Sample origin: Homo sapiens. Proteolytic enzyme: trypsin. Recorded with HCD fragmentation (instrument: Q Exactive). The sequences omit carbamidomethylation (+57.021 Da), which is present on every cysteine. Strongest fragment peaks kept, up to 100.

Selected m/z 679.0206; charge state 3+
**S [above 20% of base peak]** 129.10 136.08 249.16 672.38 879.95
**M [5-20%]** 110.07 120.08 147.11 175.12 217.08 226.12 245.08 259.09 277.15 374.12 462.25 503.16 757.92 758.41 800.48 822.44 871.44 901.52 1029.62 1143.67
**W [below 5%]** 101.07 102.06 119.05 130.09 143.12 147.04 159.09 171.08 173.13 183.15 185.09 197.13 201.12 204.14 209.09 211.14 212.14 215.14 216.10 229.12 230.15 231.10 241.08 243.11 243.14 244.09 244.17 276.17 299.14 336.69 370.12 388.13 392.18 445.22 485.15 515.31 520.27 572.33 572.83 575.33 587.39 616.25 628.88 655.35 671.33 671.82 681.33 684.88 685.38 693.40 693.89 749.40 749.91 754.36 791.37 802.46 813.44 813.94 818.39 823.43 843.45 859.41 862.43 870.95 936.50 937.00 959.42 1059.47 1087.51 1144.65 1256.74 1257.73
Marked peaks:
175.12 → y1
276.17 → y2
462.25 → y3
575.33 → y4
672.38 → y5
336.69 → y5^2
800.48 → y6
901.52 → y7
1029.62 → y8
515.31 → y8^2
1143.67 → y9
572.33 → y9^2
1256.74 → y10
628.88 → y10^2
693.40 → y11^2
757.92 → y12^2
822.44 → y13^2
879.95 → y14^2
936.50 → y15^2
277.15 → b2
392.18 → b3
445.22 → y3-17
655.35 → y5-17
684.88 → y11-17^2
749.40 → y12-17^2
813.44 → y13-18^2
813.94 → y13-17^2
870.95 → y14-18^2
871.44 → b14-18^2
249.16 → a2
183.15 → int PI-28
201.12 → int ID-28
211.14 → int PI
212.14 → int KT-18
217.08 → int DQ[Deamidated]-28
229.12 → int ID
230.15 → int KT
231.10 → int Q[Deamidated]E-28
241.08 → int Q[Deamidated]E-18
243.14 → int NK
245.08 → int DQ[Deamidated]
259.09 → int Q[Deamidated]E
370.12 → int Q[Deamidated]EE-18
374.12 → int DQ[Deamidated]E
388.13 → int Q[Deamidated]EE
503.16 → int DQ[Deamidated]EE
102.06 → E immonium
136.08 → Y immonium
159.09 → W immonium
572.83 → y9^2 iso1
685.38 → y11-17^2 iso1
693.89 → y11^2 iso1
758.41 → y12^2 iso1
937.00 → y15^2 iso1
What it could be:
1) YIDQ[Deamidated]EELNKTKPIWTR (98%)
Modified residues: deamidation on Q4 | Molecular formula: C92H143N23O29 | Calculated mass: 2034.0422 Da | Bond coverage: 15 of 15 | Precursor neutral mass: 2034.040 Da | Residues the ladder does not order: none